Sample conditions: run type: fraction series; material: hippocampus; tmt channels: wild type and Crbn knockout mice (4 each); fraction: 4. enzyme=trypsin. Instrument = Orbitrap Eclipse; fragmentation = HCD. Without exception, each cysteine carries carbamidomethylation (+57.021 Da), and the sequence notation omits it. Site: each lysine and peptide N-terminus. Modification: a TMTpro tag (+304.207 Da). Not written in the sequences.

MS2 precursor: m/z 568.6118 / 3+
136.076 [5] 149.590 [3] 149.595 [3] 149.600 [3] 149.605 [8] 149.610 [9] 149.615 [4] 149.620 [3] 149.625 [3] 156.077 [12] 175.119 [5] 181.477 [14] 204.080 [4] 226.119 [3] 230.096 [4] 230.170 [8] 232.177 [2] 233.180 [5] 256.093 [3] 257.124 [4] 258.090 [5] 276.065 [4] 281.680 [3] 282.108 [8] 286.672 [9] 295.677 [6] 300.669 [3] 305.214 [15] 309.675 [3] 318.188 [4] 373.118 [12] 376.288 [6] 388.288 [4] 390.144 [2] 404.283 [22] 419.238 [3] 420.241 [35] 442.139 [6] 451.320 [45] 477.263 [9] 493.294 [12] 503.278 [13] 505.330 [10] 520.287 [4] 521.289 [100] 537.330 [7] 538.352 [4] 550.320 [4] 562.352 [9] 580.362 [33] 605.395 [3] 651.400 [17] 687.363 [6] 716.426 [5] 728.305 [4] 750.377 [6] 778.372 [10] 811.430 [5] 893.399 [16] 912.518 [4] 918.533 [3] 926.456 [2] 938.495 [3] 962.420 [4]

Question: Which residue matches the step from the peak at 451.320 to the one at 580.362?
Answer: Peak-to-peak difference 129.042; matches glutamate (E), residue mass 129.043.

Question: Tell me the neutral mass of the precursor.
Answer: Multiplying (m/z − 1.00728) by 3 gives a neutral mass of 1702.814 Da.

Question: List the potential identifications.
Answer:
1. DTPCDCAEK (high)

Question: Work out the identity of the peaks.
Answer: b2 (521.29) | y1 (451.32) | b1 (420.24) | y2 (580.36) | y3 (651.40) | b5 (893.40) | intact tag (305.21) | b2-H2O (503.28) | a2 (493.29) | int(PCD) (373.12) | b4 (778.37) | y2-H2O (562.35) | a4 (750.38) | y4 (811.43) | int(PC) (258.09) | int(CD) (276.07) | int(PC-CO) (230.10) | y2-H2O++ (281.68) | y5 (926.46)

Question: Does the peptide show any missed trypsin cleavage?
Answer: No.

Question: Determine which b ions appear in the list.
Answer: b1, b2, b4 and b5.

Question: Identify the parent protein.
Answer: Ankyrin repeat and IBR domain-containing protein 1 (ANKIB1, Q9P2G1, Homo sapiens), residues 179 to 187; number of other genes with the same peptide: 1.

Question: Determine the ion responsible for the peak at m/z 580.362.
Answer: The ion y2 gives the peak at m/z 580.362; it corresponds to the last 2 residues (EK), charge 1+.